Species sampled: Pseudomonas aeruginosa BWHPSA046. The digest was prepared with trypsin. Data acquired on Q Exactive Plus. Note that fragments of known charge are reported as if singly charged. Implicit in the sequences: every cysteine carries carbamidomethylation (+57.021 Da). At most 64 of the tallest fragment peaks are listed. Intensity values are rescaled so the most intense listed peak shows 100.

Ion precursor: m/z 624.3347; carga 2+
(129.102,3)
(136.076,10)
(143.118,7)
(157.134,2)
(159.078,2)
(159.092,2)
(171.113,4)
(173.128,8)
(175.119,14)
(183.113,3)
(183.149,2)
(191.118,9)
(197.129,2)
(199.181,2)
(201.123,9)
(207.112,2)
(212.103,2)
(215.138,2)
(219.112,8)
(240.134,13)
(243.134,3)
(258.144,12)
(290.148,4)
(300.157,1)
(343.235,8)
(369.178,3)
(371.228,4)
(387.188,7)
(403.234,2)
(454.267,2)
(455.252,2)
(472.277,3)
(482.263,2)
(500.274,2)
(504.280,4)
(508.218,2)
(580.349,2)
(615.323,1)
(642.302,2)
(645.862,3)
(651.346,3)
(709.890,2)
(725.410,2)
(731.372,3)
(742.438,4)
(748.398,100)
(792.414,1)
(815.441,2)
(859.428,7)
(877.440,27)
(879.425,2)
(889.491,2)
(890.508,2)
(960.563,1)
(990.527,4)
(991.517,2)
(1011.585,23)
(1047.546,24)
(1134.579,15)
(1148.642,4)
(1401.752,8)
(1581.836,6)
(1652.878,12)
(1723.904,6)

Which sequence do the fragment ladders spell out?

A precursor at m/z 624.3347 with charge 2+ means a neutral mass of 1246.655 Da.

The y ladder begins at 19.018 (water plus a proton) and is read from the C-terminus:
y1 175.119: +156.101 = R
y2 290.148: +115.029 = D
y3 403.234: +113.086 = L/I
y4 504.280: +101.046 = T
y5 651.346: +147.066 = F
y6 748.398: +97.052 = P
y7 877.440: +129.042 = E
y8 990.527: +113.087 = L/I
y9 1047.546: +57.019 = G
y10 1134.579: +87.033 = S
Taking the last y ion from MH+ leaves 113.08 = L/I

From a start of one proton (1.007), the b ions read from the N-terminal end:
b2 201.123: +200.116 = maybe L/I + S, or T + V; order not shown
b3 258.144: +57.021 = G
b4 371.228: +113.084 = L/I
b5 500.274: +129.046 = E

The sequence assigned to this spectrum is LSGLEPFTIDR, and its computed mass is 1246.656 Da. The mass differences alone cannot distinguish L from I.

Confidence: high
Explained peaks: internal-GL-CO (143.118), internal-GL (171.113), a2 (173.128), y1 (175.119), b2-H2O (183.113), internal-TI-H2O (197.129), b2 (201.123), internal-TI (215.138), b3-H2O (240.134), internal-LE (243.134), b3 (258.144), y2 (290.148), internal-GLE (300.157), a4 (343.235), b4 (371.228), internal-SGLE (387.188), y3 (403.234), a5 (472.277), b5-H2O (482.263), b5 (500.274), y4 (504.280), precursor-H2O(2+) (615.323), y5 (651.346), y6-NH3 (731.372), y6 (748.398), y7-H2O (859.428), y7 (877.440), y8 (990.527), y9 (1047.546), y10 (1134.579)